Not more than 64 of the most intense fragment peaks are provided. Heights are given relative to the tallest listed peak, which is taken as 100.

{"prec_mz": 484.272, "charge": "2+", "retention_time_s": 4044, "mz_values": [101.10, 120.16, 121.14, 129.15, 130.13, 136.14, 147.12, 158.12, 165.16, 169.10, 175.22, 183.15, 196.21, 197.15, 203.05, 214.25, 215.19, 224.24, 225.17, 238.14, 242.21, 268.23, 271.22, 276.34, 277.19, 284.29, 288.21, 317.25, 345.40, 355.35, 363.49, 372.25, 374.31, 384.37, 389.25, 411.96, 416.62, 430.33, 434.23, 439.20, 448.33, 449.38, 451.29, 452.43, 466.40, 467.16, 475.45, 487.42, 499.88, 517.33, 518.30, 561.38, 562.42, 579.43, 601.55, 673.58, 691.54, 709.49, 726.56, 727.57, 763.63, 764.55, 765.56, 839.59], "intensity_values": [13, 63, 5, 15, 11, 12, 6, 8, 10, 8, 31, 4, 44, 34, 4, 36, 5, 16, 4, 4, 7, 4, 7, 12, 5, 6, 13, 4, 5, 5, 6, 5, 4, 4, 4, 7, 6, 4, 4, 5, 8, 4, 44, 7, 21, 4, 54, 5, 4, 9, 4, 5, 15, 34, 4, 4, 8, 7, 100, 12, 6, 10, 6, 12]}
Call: QIFQYLR, 99%
Modifications: none
Calculated monoisotopic mass: 966.5287 Da
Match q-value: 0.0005
Precursor neutral mass: 966.529 Da
What each peak is:
101.10,a1
120.16,F immonium
136.14,Y immonium
175.22,y1
214.25,a2
224.24,b2-H2O
242.21,b2
271.22,y2-NH3
288.21,y2
372.25,b3-NH3
389.25,b3
451.29,y3
452.43,y3 isotope
475.45,prec-H2O^2
517.33,b4
518.30,b4 isotope
561.38,y4-H2O
562.42,y4-NH3
579.43,y4
709.49,y5-NH3
726.56,y5
727.57,y5 isotope
839.59,y6

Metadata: Proteins were proteolysed with trypsin. Spectra were acquired by HCD fragmentation. Fragment tolerance: 0.5 m/z.